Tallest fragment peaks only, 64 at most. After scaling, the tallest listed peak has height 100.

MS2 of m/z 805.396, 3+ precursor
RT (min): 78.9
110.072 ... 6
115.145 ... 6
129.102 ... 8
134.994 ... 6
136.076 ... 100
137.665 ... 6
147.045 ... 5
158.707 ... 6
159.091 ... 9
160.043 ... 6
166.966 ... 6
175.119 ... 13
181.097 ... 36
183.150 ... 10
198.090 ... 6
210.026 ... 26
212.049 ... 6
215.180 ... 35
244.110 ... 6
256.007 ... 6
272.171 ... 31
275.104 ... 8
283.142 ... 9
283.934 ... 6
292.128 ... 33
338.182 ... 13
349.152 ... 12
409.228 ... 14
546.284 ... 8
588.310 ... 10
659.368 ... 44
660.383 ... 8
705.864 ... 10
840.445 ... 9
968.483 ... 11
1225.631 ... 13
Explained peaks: 175.119 y1 +R, 272.171 y2 +P, 409.228 y3 +H, 546.284 y4 +H, 659.368 y5 +I, 968.483 y8 +GHD, 1225.631 y11 +GSL, 705.864 y13++ +AN, 292.128 b2 +YQ, 349.152 b3 +G, 275.104 b2-NH3, 110.072 immonium H, 136.076 immonium Y, 159.091 immonium W
Possible identities:
1. YQGWSATPIANGSLGHDIHHPR (prob. 90%)
Molecular formula: C107H156N34O31; Calculated mass: 2413.1676 Da; Matched intensity: 57%; Backbone bonds with an ion: 10 of 21; Residues whose order the peaks leave open: Y1-Q2, W4-I9, A10-N11, G12-L14, G15-D17

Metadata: The sample was digested using trypsin. The peptides were measured on Q Exactive HF.